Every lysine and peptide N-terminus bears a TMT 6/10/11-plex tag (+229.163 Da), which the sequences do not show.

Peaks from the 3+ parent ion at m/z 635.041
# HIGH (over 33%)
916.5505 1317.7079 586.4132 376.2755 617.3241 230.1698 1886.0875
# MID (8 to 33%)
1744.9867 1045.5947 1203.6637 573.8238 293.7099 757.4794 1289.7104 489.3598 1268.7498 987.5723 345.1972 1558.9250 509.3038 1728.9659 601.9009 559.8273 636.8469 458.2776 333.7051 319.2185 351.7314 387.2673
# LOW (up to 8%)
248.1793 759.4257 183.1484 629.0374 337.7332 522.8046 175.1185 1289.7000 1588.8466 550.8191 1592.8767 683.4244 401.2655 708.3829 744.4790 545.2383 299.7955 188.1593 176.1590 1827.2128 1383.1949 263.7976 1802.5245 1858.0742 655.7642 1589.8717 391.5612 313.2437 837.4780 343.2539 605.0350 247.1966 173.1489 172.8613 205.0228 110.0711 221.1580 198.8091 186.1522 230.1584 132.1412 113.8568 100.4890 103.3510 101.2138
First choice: DKVDETGNPLK - 0.99
Modified residues: only the fixed ones | Bonds covered: 10 of 10 | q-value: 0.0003
Peak identities: 916.5505 b(4), 1317.7079 b(8), 586.4132 y(3), 376.2755 y(1), 230.1698 cleaved tag, 1045.5947 b(5), 1203.6637 b(7), 573.8238 b(6)²⁺, 293.7099 y(3)²⁺, 757.4794 y(5), 1289.7104 a(8), 489.3598 y(2), 987.5723 y(7), 345.1972 b(1), 1558.9250 y(10), 351.7314 b(2)²⁺, 629.0374 precursor-H2O³⁺, 683.4244 y(4)-NH3, 401.2655 b(3)²⁺

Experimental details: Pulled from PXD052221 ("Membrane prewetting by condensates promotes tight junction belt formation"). The biological material was derived from Canis lupus familiaris. Sample details: strain: MDCK-II. The proteins underwent trypsin digestion. Data acquired on Orbitrap Fusion Lumos.